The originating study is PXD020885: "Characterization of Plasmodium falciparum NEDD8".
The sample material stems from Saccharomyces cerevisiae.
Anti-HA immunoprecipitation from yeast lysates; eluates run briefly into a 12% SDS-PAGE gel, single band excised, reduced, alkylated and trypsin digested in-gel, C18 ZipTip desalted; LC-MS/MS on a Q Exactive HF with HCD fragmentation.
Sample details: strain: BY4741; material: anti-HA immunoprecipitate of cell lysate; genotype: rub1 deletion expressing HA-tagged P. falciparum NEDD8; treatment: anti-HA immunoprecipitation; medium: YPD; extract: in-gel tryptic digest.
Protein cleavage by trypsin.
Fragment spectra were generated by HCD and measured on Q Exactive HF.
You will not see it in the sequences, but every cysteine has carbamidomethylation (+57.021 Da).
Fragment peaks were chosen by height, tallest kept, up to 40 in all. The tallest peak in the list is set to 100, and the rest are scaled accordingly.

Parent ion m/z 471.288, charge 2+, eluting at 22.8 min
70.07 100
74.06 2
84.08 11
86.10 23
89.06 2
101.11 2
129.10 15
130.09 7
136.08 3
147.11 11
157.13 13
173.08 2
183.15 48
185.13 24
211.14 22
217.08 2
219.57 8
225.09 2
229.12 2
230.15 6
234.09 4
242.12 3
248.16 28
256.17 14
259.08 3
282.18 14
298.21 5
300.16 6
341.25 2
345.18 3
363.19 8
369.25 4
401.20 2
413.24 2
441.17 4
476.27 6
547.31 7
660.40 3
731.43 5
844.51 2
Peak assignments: none
Possible sequences: unassigned
Observed mass: 940.561 Da